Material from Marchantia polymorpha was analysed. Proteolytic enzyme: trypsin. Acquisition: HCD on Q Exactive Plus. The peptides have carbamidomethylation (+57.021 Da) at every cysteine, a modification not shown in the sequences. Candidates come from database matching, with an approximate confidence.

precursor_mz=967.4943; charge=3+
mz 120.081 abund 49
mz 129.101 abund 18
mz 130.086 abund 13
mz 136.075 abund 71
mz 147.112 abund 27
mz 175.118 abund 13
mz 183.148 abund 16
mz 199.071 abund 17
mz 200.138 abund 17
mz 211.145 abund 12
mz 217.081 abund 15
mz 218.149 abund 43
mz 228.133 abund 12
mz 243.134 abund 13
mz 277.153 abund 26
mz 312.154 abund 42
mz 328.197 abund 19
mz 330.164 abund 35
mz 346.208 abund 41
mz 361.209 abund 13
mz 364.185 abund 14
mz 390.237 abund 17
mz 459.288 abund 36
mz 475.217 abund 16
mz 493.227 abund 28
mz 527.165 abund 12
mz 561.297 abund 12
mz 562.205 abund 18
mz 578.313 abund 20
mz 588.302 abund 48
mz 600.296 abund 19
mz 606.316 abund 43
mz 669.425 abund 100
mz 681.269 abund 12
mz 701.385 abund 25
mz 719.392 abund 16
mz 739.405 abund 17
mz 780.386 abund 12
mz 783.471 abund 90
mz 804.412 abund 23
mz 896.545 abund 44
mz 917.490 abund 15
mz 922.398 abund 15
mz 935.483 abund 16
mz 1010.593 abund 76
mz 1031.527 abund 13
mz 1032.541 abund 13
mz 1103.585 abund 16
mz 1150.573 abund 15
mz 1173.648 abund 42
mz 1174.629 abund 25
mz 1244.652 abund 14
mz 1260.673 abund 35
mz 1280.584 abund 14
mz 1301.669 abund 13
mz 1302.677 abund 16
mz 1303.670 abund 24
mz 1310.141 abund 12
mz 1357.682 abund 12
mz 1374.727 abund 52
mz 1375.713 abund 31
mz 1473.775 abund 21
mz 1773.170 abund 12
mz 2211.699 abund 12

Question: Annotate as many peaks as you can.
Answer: {"147.112": "y1", "218.149": "y2", "346.208": "y3", "459.288": "y4", "669.425": "y6", "783.471": "y7", "896.545": "y8", "1010.593": "y9", "1173.648": "y10", "1260.673": "y11", "1374.727": "y12", "217.081": "b2", "330.164": "b3", "493.227": "b4", "606.316": "b5", "719.392": "b6", "1280.584": "b12", "129.101": "y1-H2O", "130.086": "y1-NH3", "200.138": "y2-H2O", "328.197": "y3-H2O", "199.071": "b2-H2O", "312.154": "b3-H2O", "475.217": "b4-H2O", "588.302": "b5-H2O", "701.385": "b6-H2O", "578.313": "a5", "183.148": "internal PI-CO", "211.145": "internal PI", "228.133": "internal NL", "277.153": "internal IY", "364.185": "internal SIY", "390.237": "internal IYL", "120.081": "imm. F", "136.075": "imm. Y"}

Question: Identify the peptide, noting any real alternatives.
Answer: ESIYLISTGSNDFVNSYNLNPILQAK
Estimated confidence: 99%